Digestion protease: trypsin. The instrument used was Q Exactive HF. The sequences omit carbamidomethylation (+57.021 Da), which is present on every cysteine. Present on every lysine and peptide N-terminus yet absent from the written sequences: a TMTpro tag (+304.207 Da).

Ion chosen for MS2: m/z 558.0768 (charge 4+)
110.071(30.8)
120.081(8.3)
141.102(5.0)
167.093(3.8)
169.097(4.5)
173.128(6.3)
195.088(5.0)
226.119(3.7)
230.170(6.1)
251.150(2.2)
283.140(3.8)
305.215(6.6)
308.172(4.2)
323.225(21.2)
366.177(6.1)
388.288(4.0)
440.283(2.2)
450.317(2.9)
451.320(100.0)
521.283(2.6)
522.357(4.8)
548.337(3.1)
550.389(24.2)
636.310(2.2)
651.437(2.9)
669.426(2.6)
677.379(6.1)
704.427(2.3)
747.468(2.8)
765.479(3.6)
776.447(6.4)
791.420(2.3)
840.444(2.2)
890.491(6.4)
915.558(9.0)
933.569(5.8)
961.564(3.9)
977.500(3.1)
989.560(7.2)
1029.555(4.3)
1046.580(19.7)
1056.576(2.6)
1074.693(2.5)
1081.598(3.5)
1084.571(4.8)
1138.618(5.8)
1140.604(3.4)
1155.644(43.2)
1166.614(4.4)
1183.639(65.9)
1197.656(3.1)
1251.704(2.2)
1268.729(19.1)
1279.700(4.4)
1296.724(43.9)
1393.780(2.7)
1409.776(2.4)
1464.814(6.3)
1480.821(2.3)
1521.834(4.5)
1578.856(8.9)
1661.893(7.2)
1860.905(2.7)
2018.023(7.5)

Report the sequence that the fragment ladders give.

Converting the precursor at m/z 558.0768 (4+) to neutral mass gives 2228.278 Da.

The y-ion series, read from the C-terminus, with a start of 19.018 (water plus a proton):
y1 451.320: +432.302 = K(+304.21)
y2 550.389: +99.069 = V
y3 651.437: +101.048 = T
y? 765.479: +114.042 = a mass that would fit N, or G + G
y? 933.569: +168.090 = maybe A + P; order not shown
Subtract the last y ion from the whole peptide (MH+): 1295.72 = a gap of unknown composition

For the b series, read from the N-terminus and start from a proton (1.007):
b? 548.337: +547.330 = maybe R + S, after taking off the terminal +304.21; order not shown
b? 776.447: +228.110 = maybe D + L/I, or E + V, or M + P; order not shown
b? 890.491: +114.044 = N
b? 989.560: +99.069 = V
b? 1046.580: +57.020 = G
b? 1183.639: +137.059 = H
b? 1296.724: +113.085 = L/I
b? 1393.780: +97.056 = P
b? 1464.814: +71.034 = A
b? 1521.834: +57.020 = G
b? 1578.856: +57.022 = G
Mass difference, last b ion to MH+ minus H2O: 632.42 = a gap of unknown composition

Combined: [547.330][228.110]NVGHLPAGGTVK. These steps give only the mass of each gap. L stands for leucine or isoleucine, which have the same mass.

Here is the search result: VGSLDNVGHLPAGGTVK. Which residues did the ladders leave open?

547.330: [+304.2071]-VGS, 547.329 by calculation
228.110: LD, 228.111 by calculation
Its calculated mass is 2228.277 Da, and the precursor gives 2228.278.

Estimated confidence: 99%
Annotated peaks: y1 (451.320); b9 (1183.639); b10 (1296.724); a9 (1155.644); imm H (110.071); y2 (550.389); b8 (1046.580); a10 (1268.729); y7-H2O (915.558); b14 (1578.856); b7 (989.560); b15-H2O (1661.893); cleaved tag (305.215); b6 (890.491); b5 (776.447); b12 (1464.814); y7 (933.569); internal PA-CO (141.102); internal GH (195.088); b13 (1521.834); internal PA (169.097); b9-NH3 (1166.614); b10-NH3 (1279.700); b8-NH3 (1029.555); internal GHL (308.172); a7 (961.564); internal GH-CO (167.093); internal PAGG (283.140); internal PAG (226.119); y5 (765.479); b3 (548.337); y3 (651.437); y5-H2O (747.468); b11 (1393.780); internal HL (251.150)